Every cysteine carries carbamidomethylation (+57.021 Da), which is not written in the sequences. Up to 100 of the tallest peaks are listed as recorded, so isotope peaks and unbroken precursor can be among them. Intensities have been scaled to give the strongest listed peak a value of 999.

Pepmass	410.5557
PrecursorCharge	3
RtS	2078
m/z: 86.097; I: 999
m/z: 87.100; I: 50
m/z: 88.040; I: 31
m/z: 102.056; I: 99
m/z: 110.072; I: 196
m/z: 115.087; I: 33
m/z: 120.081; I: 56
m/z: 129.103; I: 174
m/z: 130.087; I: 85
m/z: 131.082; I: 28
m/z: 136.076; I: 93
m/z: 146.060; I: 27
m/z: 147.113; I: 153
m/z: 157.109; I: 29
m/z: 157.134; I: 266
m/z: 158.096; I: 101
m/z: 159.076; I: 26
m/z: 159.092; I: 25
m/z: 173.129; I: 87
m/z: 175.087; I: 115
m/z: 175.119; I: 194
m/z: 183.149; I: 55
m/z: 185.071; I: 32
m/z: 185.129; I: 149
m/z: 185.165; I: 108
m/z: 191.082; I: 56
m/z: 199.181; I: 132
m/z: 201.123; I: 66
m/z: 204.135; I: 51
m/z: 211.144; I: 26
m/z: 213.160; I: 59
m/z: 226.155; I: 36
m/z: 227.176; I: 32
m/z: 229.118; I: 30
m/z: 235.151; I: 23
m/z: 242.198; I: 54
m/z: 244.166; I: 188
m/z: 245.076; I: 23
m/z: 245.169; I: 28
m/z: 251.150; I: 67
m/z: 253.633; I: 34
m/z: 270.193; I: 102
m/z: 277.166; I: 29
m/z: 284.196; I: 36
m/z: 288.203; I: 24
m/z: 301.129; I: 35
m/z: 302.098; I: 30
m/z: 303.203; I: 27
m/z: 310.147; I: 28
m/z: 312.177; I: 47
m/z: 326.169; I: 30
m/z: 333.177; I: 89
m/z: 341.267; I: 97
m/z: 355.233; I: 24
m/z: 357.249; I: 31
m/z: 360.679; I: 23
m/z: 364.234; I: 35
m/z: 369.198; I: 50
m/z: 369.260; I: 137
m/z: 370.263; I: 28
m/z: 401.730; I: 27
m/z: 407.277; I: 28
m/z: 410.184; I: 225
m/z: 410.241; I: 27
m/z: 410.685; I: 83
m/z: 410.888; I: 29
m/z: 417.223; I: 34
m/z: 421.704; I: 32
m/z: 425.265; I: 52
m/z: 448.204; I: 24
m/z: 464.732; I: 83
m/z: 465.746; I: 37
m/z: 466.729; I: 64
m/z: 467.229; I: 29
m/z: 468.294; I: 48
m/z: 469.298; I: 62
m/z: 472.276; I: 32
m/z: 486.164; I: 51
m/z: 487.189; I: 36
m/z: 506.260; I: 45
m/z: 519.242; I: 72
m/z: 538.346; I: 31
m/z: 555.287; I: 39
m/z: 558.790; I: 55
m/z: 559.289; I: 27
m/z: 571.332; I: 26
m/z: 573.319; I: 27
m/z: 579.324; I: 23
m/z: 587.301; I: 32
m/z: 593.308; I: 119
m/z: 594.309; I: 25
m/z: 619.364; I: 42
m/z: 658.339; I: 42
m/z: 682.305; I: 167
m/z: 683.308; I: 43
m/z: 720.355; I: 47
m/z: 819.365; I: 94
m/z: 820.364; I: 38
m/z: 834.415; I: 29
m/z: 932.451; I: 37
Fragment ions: 86.097 immonium L/I | 87.100 immonium L/I isotope | 88.040 immonium D | 102.056 immonium E | 110.072 immonium H | 129.103 y1-H2O | 130.087 y1-NH3 | 136.076 immonium Y | 147.113 y1 | 157.134 a2 | 185.129 b2 | 302.098 internal DGE | 333.177 y3 | 364.234 internal LLH | 448.204 y4 | 466.729 y8++ | 467.229 y8++ isotope | 519.242 y5 | 558.790 y10++ | 559.289 y10++ isotope | 682.305 y6 | 683.308 y6 isotope | 819.365 y7 | 820.364 y7 isotope | 932.451 y8
Candidate sequences:
#1 IALLHYADGEK: 0.99
Precursor error: +0.1 ppm | Explained intensity: 44% | Backbone bonds with an ion: 9 of 10 | Protein: Large ribosomal subunit protein uL2 (rplB, Q0RRR8) | Residues: 91-101 | Protein's organism: Frankia alni | Neutral mass: 1228.645 Da

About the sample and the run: Sampled organism(s): Frankia alni ACN14a. Recorded for this sample: strain: ACN14a. Proteolysis was carried out with trypsin. Spectra were acquired on Q Exactive.